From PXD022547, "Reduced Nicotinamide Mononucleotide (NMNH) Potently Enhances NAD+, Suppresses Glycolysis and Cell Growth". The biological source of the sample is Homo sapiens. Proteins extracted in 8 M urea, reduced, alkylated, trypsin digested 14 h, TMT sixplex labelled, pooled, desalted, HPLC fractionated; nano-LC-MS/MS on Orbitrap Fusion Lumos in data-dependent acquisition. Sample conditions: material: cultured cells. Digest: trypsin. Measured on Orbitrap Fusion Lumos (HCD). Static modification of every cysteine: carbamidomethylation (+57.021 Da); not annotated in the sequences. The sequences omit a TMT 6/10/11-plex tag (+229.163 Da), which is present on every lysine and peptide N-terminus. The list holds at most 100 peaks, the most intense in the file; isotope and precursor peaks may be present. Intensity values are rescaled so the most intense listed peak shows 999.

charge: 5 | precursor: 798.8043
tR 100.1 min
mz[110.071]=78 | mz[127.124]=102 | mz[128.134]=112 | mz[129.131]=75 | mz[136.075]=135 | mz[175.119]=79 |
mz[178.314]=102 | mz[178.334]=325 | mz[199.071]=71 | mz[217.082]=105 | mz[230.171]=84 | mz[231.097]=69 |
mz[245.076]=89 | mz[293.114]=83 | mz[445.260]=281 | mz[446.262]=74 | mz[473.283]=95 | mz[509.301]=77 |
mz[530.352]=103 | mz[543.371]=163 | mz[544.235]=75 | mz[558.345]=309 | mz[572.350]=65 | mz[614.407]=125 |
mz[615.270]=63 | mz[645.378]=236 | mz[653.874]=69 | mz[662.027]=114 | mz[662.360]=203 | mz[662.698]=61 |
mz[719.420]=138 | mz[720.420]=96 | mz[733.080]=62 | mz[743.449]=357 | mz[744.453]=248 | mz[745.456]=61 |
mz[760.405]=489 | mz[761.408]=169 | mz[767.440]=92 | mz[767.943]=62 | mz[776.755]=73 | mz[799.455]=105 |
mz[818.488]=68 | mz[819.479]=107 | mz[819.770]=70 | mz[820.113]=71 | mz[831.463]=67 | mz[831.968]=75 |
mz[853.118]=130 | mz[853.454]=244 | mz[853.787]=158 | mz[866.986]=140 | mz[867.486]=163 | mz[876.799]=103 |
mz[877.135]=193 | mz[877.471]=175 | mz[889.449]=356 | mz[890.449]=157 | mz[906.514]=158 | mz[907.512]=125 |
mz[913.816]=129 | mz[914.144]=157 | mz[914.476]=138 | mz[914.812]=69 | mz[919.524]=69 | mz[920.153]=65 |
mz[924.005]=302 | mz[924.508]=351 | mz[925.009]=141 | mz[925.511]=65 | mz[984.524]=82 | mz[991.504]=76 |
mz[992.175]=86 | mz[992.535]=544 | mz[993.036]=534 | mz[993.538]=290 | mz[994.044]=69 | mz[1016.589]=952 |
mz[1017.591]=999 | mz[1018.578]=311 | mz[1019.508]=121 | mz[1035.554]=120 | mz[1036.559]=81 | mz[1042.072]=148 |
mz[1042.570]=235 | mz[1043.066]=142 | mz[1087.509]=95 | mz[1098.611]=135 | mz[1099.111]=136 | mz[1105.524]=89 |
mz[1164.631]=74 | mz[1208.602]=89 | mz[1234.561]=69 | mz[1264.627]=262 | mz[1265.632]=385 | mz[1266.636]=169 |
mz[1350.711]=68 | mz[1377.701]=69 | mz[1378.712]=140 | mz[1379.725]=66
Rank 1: TNISDEESEQATEMLVHNAQNLMQSVKETVR
Posterior probability: 0.99
Close rivals: none found
Chemical formula: C160[13C]8H279N45[15N]2O60S2
Calculated monoisotopic mass: 3988.9876 Da
Share of listed intensity explained: 51%
Cleavages seen: 19 of 30
Protein's organism: Homo sapiens
Order taken from the database: T1-N2, T12-M14, N21-L22, M23-V30
Ions assigned: 992.54 is y15++, 993.04 is y15++ isotope, 760.41 is b5, 889.45 is b6, 924.51 is y14++ isotope, 558.35 is b3, 924.01 is y14++, 993.54 is y15++ 2nd isotope, 445.26 is b2, 853.45 is y20+++ isotope, 645.38 is b4, 1042.57 is y16++ isotope, 662.36 is y15+++ isotope, 877.14 is y21+++ isotope, 877.47 is y21+++ 2nd isotope, 761.41 is b5 isotope, 867.49 is y13++ isotope, 853.79 is y20+++ 2nd isotope, 890.45 is b6 isotope, 1042.07 is y16++, 1043.07 is y16++ 2nd isotope, 925.01 is y14++ 2nd isotope, 1378.71 is y22++, 866.99 is y13++, 1099.11 is y17++ isotope, 1098.61 is y17++, 853.12 is y20+++, 662.03 is y15+++, 128.13 is reporter, 530.35 is a3, 876.80 is y21+++, 127.12 is reporter, 1087.51 is b8-H2O, 767.44 is y11++, 1105.52 is b8, 230.17 is cleaved tag, 175.12 is y1, 110.07 is imm. H, 991.50 is y24+++, 129.13 is reporter, 831.97 is y12++ isotope, 446.26 is b2 isotope, 653.87 is y9++, 1234.56 is b9, 994.04 is y15++ 3rd isotope, 831.46 is y12++, 925.51 is y14++ 3rd isotope, 767.94 is y11++ isotope, 662.70 is y15+++ 2nd isotope